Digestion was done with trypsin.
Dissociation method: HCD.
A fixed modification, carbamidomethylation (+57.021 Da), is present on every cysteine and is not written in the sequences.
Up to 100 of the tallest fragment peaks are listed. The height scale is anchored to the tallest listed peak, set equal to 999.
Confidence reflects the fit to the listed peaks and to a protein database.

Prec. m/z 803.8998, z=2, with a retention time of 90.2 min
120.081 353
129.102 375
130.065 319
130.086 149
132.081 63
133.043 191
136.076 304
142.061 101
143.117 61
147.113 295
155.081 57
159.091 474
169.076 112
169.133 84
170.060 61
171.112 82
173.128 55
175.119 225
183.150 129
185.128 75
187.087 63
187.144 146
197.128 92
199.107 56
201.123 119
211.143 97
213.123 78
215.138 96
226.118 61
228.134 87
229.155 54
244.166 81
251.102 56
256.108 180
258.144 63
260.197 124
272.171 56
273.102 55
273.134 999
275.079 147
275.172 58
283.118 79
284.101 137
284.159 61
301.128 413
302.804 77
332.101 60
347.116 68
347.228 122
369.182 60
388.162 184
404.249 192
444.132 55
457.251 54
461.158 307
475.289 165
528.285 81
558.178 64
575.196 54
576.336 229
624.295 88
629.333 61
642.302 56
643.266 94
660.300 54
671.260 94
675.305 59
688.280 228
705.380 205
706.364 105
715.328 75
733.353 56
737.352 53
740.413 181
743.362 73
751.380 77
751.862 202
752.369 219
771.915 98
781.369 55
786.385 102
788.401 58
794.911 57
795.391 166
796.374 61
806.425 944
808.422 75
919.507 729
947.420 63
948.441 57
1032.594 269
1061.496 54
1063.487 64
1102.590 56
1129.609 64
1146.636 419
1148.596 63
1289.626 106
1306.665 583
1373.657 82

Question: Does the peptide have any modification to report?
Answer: Modifications to report: none.

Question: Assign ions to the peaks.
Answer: 129.102: y1-H2O, 130.086: y1-NH3, 133.043: imm. C(cam), 147.113: y1, 159.091: imm. W, 173.128: internal-SL-CO, 187.144: internal-IT-CO, 197.128: internal-IT-H2O, 201.123: internal-SL, 215.138: internal-IT, 228.134: internal-NL, 258.144: internal-GSL, 260.197: y2, 273.134: a2, 275.079: internal-CN, 283.118: b2-H2O, 284.101: b2-NH3, 301.128: b2, 347.116: internal-WC, 347.228: y3, 388.162: internal-CNL, 404.249: y4, 444.132: b3-NH3, 461.158: b3, 475.289: y5, 558.178: b4-NH3, 575.196: b4, 576.336: y6, 671.260: b5-NH3, 688.280: b5, 705.380: y7, 788.401: y8-H2O, 795.391: precursor-NH3²⁺, 806.425: y8, 919.507: y9, 1032.594: y10, 1129.609: y11-NH3, 1146.636: y11, 1289.626: y12-NH3, 1306.665: y12

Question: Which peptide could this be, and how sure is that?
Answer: NWCNLITETAGSLK
Certainty: 0.99
Close rivals: none